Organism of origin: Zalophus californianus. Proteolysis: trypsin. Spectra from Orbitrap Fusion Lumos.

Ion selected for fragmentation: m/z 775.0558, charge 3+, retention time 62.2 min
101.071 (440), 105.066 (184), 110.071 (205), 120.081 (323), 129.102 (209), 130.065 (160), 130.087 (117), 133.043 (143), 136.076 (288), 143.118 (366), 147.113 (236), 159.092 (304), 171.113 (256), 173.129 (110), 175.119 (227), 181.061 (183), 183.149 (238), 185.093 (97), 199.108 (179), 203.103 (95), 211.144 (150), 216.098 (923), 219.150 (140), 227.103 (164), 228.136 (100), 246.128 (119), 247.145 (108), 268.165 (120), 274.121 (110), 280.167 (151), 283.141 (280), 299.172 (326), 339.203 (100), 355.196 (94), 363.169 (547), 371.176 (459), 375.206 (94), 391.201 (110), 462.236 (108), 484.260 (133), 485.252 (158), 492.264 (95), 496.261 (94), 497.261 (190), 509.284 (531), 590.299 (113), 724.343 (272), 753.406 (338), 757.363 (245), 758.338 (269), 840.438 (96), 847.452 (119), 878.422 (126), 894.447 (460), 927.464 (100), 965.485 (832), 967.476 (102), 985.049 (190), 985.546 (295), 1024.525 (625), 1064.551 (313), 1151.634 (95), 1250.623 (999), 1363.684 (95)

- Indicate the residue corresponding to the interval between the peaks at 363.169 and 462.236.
  With a residue mass of 99.068, valine (V) matches the gap of 99.067.

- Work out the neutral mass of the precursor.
  M = (m/z − 1.00728) × 3 = 2322.146 Da.

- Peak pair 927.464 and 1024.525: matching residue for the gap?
  Gap of 97.061 observed, consistent with residue mass 97.053 for proline (P).

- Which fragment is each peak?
  - y1+ +K, 147.11
- y5+, 509.28
- y7+ +PF, 753.41
- y8+ +S, 840.44
- y9+ +S, 927.46
- y10+ +P, 1024.53
- y12+ +PE, 1250.62
- y13+ +L, 1363.68
- b2+ +SQ, 216.10
- b3+ +F, 363.17
- b4+ +V, 462.24
- b5+ +Q, 590.30
- y1-H2O+, 129.10
- y1-NH3+, 130.09
- y5-NH3+, 492.26
- QPI internal, 339.20
- PIC(+57.02) internal, 371.18
- QFV internal, 375.21
- PIC(+57.02)L internal, 484.26
- immonium Q, 101.07
- immonium H, 110.07
- immonium F, 120.08
- immonium C(cam), 133.04

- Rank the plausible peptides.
  SQFVQPIC(+57.02)LPEPSSPFPAGHK (99%)